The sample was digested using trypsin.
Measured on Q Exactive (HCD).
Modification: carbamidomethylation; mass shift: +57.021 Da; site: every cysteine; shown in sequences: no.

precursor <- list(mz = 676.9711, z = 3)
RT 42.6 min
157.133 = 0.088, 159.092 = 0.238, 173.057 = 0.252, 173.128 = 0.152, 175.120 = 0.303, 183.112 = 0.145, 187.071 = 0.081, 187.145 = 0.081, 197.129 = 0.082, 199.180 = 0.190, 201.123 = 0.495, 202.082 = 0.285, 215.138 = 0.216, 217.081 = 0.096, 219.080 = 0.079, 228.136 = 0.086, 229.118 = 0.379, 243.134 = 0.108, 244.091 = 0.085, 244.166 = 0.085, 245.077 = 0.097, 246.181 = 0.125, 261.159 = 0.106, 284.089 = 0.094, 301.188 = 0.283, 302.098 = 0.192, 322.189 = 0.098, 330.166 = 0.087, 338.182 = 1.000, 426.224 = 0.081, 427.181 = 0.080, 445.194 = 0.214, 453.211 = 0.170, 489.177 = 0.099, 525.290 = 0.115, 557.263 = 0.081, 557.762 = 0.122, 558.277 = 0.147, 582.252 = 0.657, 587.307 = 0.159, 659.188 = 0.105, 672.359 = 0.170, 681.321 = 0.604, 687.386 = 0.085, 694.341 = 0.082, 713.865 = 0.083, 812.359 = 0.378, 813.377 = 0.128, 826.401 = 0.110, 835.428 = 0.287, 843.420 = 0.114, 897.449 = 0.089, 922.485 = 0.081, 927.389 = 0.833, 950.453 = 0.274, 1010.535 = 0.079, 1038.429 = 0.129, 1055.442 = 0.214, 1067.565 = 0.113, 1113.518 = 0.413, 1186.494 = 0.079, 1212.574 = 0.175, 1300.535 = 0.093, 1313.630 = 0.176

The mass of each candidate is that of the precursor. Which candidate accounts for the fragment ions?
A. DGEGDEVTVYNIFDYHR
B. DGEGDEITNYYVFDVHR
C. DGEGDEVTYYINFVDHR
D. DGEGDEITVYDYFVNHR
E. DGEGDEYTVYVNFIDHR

D

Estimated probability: 0.99
What each peak is:
173.057  b2+
175.120  y1+
284.089  b3-H2O+
302.098  b3+
426.224  y3+
525.290  y4+
557.263  y8++
672.359  y5+
713.865  y11++
835.428  y6+
950.453  y7+
1113.518  y8+
1212.574  y9+
1313.630  y10+